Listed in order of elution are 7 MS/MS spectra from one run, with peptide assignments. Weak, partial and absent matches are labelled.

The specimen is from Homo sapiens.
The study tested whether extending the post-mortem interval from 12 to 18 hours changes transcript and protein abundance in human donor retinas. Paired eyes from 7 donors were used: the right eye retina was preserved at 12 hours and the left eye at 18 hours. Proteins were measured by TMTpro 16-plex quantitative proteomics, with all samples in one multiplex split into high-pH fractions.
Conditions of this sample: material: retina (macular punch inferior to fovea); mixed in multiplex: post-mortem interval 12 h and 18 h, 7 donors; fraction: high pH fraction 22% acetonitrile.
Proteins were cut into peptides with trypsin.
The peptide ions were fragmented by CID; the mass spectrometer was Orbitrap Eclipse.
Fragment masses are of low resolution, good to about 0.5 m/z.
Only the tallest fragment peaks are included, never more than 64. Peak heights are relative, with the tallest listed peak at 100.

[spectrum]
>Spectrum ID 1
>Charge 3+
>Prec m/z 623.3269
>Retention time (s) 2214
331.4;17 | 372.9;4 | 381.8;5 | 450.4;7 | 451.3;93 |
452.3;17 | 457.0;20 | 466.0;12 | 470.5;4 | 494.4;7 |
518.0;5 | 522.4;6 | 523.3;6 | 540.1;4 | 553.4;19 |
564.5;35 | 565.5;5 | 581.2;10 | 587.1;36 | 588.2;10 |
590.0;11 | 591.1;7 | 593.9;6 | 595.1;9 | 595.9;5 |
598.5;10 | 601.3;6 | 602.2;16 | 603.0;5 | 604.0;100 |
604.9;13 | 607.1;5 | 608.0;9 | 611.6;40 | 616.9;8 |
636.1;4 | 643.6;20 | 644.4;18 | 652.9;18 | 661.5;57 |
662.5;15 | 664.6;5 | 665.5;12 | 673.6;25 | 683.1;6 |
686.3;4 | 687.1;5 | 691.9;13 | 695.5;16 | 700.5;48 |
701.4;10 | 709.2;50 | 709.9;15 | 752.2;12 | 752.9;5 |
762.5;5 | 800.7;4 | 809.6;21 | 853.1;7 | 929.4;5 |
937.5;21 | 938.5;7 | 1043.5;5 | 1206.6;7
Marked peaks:
- y1 +K(tmtpro), 451.3
- y2 +I, 564.5
- y3 +T, 665.5
- y5++ +NC(cam), 470.5
- y8++ +GHV, 616.9
- y9++ +L, 673.6
- y10++ +A, 709.2
- y12++ +NS, 809.6
- y13++ +S, 853.1
- b9, 929.4
- b10 +N, 1043.5
- b10++, 522.4
- b11++ +C(cam), 602.2
- b12++ +T, 652.9
- y8-H2O++, 608.0
- y2 M+1, 565.5
Leading candidate: YSNSALGHVNC(cam)TIK(tmtpro) (very strong)
Mods: carbamidomethylation on C11 and a TMTpro tag on K14 | Mass error: +0.3 ppm | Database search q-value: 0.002 | Source protein: Reticulon-4 (RTN4, Q9NQC3) | Measured neutral mass: 1866.959 Da | Residues the ladder does not order: N3-S4, G7-V9

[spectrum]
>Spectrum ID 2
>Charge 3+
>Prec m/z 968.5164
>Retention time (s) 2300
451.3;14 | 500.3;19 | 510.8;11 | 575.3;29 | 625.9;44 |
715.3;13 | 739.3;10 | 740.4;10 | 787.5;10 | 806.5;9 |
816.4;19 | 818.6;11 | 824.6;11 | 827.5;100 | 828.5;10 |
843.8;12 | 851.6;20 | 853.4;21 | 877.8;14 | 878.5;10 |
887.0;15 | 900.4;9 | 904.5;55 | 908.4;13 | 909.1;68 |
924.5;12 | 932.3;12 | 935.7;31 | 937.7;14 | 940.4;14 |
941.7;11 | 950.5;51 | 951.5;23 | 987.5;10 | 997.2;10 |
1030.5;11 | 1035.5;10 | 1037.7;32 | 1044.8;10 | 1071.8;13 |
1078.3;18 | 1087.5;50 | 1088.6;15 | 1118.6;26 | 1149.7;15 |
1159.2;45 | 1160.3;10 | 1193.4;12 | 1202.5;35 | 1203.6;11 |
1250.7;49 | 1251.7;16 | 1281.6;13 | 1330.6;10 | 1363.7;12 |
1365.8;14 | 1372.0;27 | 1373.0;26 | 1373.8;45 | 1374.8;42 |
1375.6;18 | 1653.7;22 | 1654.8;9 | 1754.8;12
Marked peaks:
- y4, 500.3
- y6 +SQ, 715.3
- y7 +T, 816.4
- y9 +TL, 1030.5
- y10 +G, 1087.5
- y11 +N(deam), 1202.5
- y12 +Q, 1330.6
- y15 +PPE, 1653.7
- y15++, 827.5
- y16 +T, 1754.8
- y16++, 877.8
- b2 +(tmtpro)-SK(tmtpro), 824.6
- b4++ +PV, 510.8
- b5 +E, 1149.7
- b5++, 575.3
- b6 +T, 1250.7
- b6++, 625.9
- b9++ +PPE, 787.5
- b10++ +Q, 851.6
- b11++ +N(deam), 909.1
- b12++ +G, 937.7
- b14++ +TL, 1044.8
- b2-H2O, 806.5
- b3-NH3, 904.5
- y10 M+1, 1088.6
- y11 M+1, 1203.6
- b6 M+1, 1251.7
- y15 M+1, 1654.8
Leading candidate: (tmtpro)-SK(tmtpro)PVETPPEQN(deam)GTLTSQPNNR (very strong)
Mods: a TMTpro tag on the N-terminus, a TMTpro tag on K2 and deamidation on N11 | Mass error: -0.3 ppm | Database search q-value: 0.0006 | Source protein: Synaptosomal-associated protein 29 (SNAP29, O95721) | Measured neutral mass: 2902.527 Da | Residues the ladder does not order: S1-K2, P3-V4, P7-E9, T13-L14, S16-Q17, P18-R21

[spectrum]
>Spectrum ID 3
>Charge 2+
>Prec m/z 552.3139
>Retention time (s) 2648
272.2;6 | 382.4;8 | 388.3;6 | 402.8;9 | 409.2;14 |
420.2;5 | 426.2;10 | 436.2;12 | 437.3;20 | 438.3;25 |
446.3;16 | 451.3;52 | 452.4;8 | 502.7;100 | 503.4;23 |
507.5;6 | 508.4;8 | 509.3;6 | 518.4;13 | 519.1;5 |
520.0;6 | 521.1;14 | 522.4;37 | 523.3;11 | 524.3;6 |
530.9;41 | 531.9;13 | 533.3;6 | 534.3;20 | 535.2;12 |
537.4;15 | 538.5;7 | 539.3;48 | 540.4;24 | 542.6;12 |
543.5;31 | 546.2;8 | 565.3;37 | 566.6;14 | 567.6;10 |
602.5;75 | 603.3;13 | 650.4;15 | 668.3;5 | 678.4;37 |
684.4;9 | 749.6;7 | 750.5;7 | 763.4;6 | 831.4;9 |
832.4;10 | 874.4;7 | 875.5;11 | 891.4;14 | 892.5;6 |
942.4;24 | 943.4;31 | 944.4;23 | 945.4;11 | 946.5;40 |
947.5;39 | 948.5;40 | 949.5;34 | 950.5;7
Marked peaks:
- y2 +PR, 272.2
- y4 +PG, 426.2
- y5 +L, 539.3
- y6 +E, 668.3
- b1 +(tmtpro)-M, 436.2
- b2 +E, 565.3
- b3 +L, 678.4
- b5 +PG, 832.4
- y4-NH3, 409.2
- a2, 537.4
- a3, 650.4
- prec-H2O++, 543.5
Leading candidate: (tmtpro)-MELPGPR (strong)
Mods: a TMTpro tag on the N-terminus | Mass error: +0.3 ppm | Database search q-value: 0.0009 | Source protein: Retinol-binding protein 3 (RBP3, P10745) | Measured neutral mass: 1102.613 Da | Residues the ladder does not order: P4-G5, P6-R7

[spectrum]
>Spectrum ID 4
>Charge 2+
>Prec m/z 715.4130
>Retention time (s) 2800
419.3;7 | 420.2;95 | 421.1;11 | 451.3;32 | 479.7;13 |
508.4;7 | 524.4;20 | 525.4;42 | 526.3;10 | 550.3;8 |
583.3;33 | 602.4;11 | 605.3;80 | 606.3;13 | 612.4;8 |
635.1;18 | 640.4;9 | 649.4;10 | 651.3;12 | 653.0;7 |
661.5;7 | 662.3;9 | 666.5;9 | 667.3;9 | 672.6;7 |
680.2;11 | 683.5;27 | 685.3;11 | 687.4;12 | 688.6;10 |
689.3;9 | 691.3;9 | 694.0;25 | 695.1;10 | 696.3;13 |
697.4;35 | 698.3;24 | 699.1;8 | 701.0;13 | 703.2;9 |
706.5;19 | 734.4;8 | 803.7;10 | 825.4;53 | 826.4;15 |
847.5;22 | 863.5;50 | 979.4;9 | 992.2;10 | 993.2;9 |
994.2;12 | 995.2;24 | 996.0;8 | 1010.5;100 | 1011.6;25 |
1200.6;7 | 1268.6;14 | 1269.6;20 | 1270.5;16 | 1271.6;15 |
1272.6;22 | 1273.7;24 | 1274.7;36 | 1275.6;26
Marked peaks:
- y1 +K(tmtpro), 451.3
- y2 +G, 508.4
- y3 +P, 605.3
- y4 +E, 734.4
- y5 +L, 847.5
- y6 +Y, 1010.5
- b1 +(tmtpro)-N(deam), 420.2
- b2 +Y, 583.3
- b3 +L, 696.3
- b4 +E, 825.4
- b6 +PG, 979.4
- prec-H2O++, 706.5
- b1 M+1, 421.1
- y3 M+1, 606.3
- b4 M+1, 826.4
- y6 M+1, 1011.6
Leading candidate: (tmtpro)-N(deam)YLEPGK(tmtpro) (very strong)
Mods: a TMTpro tag on the N-terminus, deamidation on N1 and a TMTpro tag on K7 | Mass error: +0.3 ppm | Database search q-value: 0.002 | Source protein: Sarcoplasmic/endoplasmic reticulum calcium ATPase 2 (ATP2A2, P16615) | Measured neutral mass: 1428.811 Da | Residues the ladder does not order: none

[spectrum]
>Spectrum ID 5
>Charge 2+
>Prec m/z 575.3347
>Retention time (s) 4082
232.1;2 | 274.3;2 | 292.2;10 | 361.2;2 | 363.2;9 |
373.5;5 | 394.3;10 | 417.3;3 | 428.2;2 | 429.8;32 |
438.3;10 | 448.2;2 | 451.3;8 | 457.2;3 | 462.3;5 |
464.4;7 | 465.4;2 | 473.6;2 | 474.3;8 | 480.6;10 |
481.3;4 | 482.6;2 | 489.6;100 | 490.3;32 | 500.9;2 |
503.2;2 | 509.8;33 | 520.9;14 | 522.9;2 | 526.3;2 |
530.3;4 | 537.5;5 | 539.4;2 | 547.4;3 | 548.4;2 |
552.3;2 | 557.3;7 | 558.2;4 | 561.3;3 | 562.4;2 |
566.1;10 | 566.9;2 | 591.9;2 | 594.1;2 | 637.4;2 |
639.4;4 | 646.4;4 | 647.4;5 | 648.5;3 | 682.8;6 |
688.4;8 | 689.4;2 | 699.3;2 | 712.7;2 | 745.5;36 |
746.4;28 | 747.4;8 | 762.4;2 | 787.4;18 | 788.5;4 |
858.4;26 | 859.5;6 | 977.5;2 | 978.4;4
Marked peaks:
- y2 +C(cam)L, 292.2
- y3 +A, 363.2
- y4 +V, 462.3
- b4, 688.4
- b5 +V, 787.4
- b6 +A, 858.4
- prec-H2O++, 566.1
- b6 M+1, 859.5
Leading candidate: (tmtpro)-GVQVVAC(cam)L (strong)
Mods: a TMTpro tag on the N-terminus and carbamidomethylation on C7 | Mass error: +0.0 ppm | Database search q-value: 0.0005 | Source protein: Peroxiredoxin-5, mitochondrial (PRDX5, P30044) | Measured neutral mass: 1148.655 Da | Residues the ladder does not order: G1-V4, C7-L8

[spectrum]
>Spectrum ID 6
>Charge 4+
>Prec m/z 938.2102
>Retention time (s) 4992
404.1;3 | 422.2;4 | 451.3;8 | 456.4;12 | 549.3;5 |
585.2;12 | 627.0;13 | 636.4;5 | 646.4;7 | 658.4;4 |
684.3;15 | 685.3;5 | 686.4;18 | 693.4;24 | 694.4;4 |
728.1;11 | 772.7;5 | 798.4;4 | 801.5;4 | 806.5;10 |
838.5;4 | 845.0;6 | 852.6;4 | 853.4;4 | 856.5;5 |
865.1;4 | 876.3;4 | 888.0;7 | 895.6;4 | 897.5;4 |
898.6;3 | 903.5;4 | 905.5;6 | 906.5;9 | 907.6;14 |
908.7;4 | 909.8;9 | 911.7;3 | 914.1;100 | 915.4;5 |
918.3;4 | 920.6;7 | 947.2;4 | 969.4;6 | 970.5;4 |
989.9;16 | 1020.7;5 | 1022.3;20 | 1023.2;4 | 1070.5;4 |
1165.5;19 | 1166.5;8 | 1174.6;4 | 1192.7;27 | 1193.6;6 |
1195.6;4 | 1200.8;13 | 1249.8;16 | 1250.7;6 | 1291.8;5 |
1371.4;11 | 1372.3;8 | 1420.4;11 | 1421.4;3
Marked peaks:
- y6, 798.4
- y7 +V, 897.5
- y10 +ANL, 1195.6
- y13++ +YQD, 801.5
- y16++ +K(tmtpro)ES(ph), 1165.5
- y18++ +PA, 1249.8
- y21++ +PED, 1420.4
- y23+++ +PQ, 1022.3
- b2 +(tmtpro)-LM, 549.3
- b3 +H, 686.4
- b5 +PQ, 911.7
- b5++, 456.4
- b8++ +PED, 627.0
- a3, 658.4
- y22+++ or y23-H3PO4+++, 989.9
- y18-H3PO4++ or y17++, 1200.8
- prec-H3PO4++++, 914.1
Leading candidate: (tmtpro)-LMHPQPEDPAK(tmtpro)ES(ph)YQDANLVFEEFAR (moderate); else (tmtpro)-LMHPQPEDPAK(tmtpro)ESY(ph)QDANLVFEEFAR (very weak)
Source protein: S-arrestin (SAG, P10523) | Measured neutral mass: 3748.812 Da

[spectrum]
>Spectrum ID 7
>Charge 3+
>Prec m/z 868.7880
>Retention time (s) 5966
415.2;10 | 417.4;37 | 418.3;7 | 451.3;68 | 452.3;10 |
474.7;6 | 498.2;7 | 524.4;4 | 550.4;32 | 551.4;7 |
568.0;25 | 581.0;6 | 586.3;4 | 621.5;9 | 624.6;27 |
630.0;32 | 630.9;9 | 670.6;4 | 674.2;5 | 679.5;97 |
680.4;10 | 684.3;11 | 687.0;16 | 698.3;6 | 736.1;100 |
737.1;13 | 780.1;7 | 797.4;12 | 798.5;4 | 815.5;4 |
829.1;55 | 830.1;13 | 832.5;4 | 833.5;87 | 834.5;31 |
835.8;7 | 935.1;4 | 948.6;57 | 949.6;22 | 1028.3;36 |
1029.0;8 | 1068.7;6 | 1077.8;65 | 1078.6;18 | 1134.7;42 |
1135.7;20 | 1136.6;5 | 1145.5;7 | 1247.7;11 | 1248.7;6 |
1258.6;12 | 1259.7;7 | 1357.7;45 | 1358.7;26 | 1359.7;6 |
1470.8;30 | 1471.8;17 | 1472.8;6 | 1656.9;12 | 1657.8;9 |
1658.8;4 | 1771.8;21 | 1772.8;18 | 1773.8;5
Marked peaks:
- y1 +K(tmtpro), 451.3
- y2 +V, 550.4
- y3 +A, 621.5
- y5 +PD, 833.5
- y5++, 417.4
- y6 +D, 948.6
- y6++, 474.7
- y7 +W, 1134.7
- y7++, 568.0
- y8 +I, 1247.7
- y8++, 624.6
- y9++ +V, 674.2
- b1 +(tmtpro)-I, 418.3
- b3 +S(ph)V, 684.3
- b8, 1145.5
- b9 +L, 1258.6
- b9++, 630.0
- b10 +V, 1357.7
- b10++, 679.5
- b11 +I, 1470.8
- b11++, 736.1
- b12 +W, 1656.9
- b12++, 829.1
- b13 +D, 1771.8
- b14++ +P, 935.1
- b16++ +DA, 1028.3
- b17++ +V, 1077.8
- y5-H2O, 815.5
- b3-H3PO4, 586.3
- b8-H3PO4++, 524.4
- b9-H3PO4++, 581.0
- b11-H3PO4++, 687.0
- b12-H3PO4++, 780.1
- b17-H3PO4++, 1029.0
- b17-H2O++, 1068.7
- y1 M+1, 452.3
- y2 M+1, 551.4
- y5 M+1, 834.5
- y6 M+1, 949.6
- y7 M+1, 1135.7
- y8 M+1, 1248.7
- b10 M+1, 1358.7
- b11 M+1, 1471.8
- b12 M+1, 1657.8
- b13 M+1, 1772.8
Leading candidate: (tmtpro)-IS(ph)VGSDSDLVIWDPDAVK(tmtpro) (weak); else (tmtpro)-ISVGS(ph)DSDLVIWDPDAVK(tmtpro) (very weak); else (tmtpro)-ISVGSDS(ph)DLVIWDPDAVK(tmtpro) (very weak)
Source protein: Dihydropyrimidinase-related protein 3 (DPYSL3, Q14195) | Measured neutral mass: 2603.342 Da